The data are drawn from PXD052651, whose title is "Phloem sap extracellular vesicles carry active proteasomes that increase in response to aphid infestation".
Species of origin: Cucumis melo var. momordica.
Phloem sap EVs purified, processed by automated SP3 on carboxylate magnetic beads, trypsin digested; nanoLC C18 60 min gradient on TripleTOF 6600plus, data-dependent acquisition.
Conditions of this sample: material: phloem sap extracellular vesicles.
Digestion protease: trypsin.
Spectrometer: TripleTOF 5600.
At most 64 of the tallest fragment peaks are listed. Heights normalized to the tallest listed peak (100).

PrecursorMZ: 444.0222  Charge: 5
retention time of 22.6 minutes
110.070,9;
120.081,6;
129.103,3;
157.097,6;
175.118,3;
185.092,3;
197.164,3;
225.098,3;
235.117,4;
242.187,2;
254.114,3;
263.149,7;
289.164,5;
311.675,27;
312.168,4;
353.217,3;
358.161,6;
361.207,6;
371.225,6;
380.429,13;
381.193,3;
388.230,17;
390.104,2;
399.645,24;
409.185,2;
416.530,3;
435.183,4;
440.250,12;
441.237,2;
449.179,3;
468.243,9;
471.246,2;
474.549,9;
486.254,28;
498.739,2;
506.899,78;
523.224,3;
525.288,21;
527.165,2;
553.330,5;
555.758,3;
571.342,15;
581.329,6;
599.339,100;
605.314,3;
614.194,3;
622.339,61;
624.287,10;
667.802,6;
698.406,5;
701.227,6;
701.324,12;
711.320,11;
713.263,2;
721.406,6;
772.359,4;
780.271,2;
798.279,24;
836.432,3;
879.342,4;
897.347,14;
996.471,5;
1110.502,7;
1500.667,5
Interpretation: KLEDIVPSSHNC(+57.02)DVPHVNR - 0.99
PTMs: carbamidomethylation on C12
Calculated monoisotopic mass: 2215.0804 Da
Error: -2.6 ppm
Explained intensity: 77%
Cleavages seen: 17 of 18
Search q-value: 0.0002
Observed mass: 2215.075 Da
Residues the ladder does not order: K1-L2
Matched peaks:
- 110.070: imm H
- 157.097: internal PS-CO
- 175.118: y1
- 185.092: internal PS
- 225.098: internal SH
- 235.117: b4-NH3++
- 242.187: b2
- 263.149: y4++
- 289.164: y2
- 311.675: y5++
- 353.217: b3-H2O
- 358.161: internal LED
- 361.207: y6++
- 371.225: b3
- 388.230: y3
- 390.104: internal NC(+57.02)D
- 409.185: internal PSSH
- 416.530: y10+++
- 468.243: b4-H2O
- 471.246: internal LEDI
- 474.549: y12+++
- 486.254: b4
- 498.739: y8++
- 506.899: y13+++
- 523.224: internal PSSHN
- 525.288: y4
- 527.165: internal HNC(+57.02)D
- 555.758: y9++
- 571.342: a5
- 581.329: b5-H2O
- 599.339: b5
- 605.314: y5-NH3
- 622.339: y5
- 624.287: y10++
- 667.802: y11++
- 698.406: b6
- 711.320: y12++
- 721.406: y6
- 836.432: y7
- 996.471: y8
- 1110.502: y9
- 1500.667: y13-H2O